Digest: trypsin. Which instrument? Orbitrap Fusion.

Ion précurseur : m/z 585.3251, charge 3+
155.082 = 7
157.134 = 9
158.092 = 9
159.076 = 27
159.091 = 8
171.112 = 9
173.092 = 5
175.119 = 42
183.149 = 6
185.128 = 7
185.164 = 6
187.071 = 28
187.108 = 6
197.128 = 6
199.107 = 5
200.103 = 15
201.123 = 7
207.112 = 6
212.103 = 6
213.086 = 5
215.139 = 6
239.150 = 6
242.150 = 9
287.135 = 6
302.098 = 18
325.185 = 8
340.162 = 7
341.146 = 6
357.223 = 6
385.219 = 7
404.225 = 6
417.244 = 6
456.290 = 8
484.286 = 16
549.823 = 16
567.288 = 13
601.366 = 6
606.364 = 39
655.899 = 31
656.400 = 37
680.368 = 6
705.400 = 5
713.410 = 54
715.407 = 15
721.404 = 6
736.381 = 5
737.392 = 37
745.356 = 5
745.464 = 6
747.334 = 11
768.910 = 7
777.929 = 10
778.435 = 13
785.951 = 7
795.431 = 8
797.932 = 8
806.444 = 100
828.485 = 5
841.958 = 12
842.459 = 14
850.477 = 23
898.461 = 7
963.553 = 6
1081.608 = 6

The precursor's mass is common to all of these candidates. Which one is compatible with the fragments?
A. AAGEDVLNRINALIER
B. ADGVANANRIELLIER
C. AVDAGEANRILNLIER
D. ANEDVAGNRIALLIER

Answer: A
Matched b and y ions stand at 13 for A, 4 for B, 5 for C and 3 for D.

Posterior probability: 0.99
Peak identities:
157.13 → int(AL-CO)
158.09 → y1-NH3
159.08 → int(GE-CO)
175.12 → y1
185.13 → int(AL)
187.07 → int(GE)
200.10 → b3
287.14 → y2-NH3
302.10 → int(GED)
417.24 → y3
484.29 → y8-NH3 2+
549.82 → y9 2+
601.37 → y5
606.36 → y10 2+
655.90 → y11 2+
656.40 → y11 2+ M+1
713.41 → y12 2+
715.41 → y6
777.93 → y13 2+
778.44 → y13 2+ M+1
797.93 → y14-NH3 2+
806.44 → y14 2+
828.49 → y7
841.96 → y15 2+
842.46 → y15 2+ M+1
1081.61 → y9-NH3